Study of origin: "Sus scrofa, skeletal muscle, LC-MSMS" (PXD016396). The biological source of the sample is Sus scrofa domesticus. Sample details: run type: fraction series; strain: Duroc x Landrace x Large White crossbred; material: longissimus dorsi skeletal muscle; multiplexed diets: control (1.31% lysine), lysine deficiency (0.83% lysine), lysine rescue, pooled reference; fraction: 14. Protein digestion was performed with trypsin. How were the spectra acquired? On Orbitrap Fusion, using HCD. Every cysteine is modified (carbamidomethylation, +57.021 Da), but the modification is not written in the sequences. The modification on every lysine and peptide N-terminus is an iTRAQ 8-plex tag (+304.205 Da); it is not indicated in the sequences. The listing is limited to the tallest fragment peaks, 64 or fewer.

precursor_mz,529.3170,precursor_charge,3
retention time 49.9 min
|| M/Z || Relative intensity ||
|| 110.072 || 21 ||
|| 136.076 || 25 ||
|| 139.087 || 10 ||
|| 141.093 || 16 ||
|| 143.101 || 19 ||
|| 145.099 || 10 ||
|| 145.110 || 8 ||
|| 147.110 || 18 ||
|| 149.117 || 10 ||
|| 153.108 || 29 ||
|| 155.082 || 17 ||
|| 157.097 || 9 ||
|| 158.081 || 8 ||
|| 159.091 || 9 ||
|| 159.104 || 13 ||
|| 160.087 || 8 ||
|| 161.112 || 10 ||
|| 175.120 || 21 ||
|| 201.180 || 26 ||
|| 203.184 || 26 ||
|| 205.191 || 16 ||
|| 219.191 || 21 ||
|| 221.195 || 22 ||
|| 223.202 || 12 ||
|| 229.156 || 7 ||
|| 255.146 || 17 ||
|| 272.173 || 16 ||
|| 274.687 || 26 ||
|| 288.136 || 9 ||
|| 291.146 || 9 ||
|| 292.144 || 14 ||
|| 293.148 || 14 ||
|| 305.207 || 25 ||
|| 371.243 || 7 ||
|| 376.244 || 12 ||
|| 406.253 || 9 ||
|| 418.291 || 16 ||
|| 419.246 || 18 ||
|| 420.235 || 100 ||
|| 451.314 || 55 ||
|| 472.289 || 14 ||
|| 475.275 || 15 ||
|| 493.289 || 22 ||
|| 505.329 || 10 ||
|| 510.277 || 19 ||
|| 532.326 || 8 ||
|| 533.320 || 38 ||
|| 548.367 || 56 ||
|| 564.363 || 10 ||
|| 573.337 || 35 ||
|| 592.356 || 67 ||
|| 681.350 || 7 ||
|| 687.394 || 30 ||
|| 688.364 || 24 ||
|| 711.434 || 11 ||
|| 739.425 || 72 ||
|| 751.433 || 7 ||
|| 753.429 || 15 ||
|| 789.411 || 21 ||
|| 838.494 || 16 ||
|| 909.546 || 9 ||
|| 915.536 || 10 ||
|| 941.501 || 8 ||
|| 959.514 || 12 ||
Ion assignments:
451.314	y1 +K
548.367	y2 +P
274.687	y2^2
406.253	b1 +T
493.289	b2 +S
592.356	b3 +V
739.425	b4 +F
838.494	b5 +V
475.275	b2-18
564.363	a3
711.434	a4
Proposed peptide: TSVFVAEPK
Conf.: 0.99
Mods: only the fixed ones
Molecular formula: C59[13C]14H120N16[15N]2O20
Monoisotopic mass: 1584.9337 Da
Precursor error: -2.8 ppm
Explained intensity: 28%
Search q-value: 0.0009
Order not shown by the fragments: A6-E7